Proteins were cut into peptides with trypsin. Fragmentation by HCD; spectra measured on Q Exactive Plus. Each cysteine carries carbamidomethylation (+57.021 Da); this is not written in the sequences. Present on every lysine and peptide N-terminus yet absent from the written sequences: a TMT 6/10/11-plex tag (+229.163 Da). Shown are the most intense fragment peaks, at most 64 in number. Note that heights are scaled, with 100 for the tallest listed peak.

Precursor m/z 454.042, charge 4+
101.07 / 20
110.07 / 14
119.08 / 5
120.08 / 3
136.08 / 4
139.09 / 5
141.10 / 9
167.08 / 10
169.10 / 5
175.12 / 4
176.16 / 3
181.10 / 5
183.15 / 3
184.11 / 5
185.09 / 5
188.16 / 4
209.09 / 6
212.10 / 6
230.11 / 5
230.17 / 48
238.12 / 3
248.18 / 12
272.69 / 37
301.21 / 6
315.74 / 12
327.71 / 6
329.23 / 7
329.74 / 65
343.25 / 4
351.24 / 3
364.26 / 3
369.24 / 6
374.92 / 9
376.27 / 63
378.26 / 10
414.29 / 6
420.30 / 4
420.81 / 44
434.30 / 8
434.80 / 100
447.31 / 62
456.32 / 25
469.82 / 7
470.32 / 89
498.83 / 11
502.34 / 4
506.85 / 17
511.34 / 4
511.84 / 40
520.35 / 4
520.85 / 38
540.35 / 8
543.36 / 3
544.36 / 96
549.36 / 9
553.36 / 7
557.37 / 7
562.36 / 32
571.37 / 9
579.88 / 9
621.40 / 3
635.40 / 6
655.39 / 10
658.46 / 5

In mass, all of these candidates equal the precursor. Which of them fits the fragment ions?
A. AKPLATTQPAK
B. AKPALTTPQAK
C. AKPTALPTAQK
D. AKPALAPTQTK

Selected: A, AKPLATTQPAK. b and y ions matched: 13 for A, 9 for B, 6 for C and 6 for D.

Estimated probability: 99%
Matched peaks: 376.27 = y1 | 447.31 = y2 | 544.36 = y3 | 272.69 = y3 2+ | 301.21 = b1 | 658.46 = b2 | 329.74 = b2 2+ | 378.26 = b3 2+ | 434.80 = b4 2+ | 470.32 = b5 2+ | 520.85 = b6 2+ | 571.37 = b7 2+ | 635.40 = b8 2+ | 655.39 = y4-NH3 | 511.84 = b6-H2O 2+ | 562.36 = b7-H2O 2+ | 141.10 = int. PA-CO | 169.10 = int. PA | 212.10 = int. TQ-H2O | 230.11 = int. TQ | 101.07 = imm(Q) | 230.17 = tag ion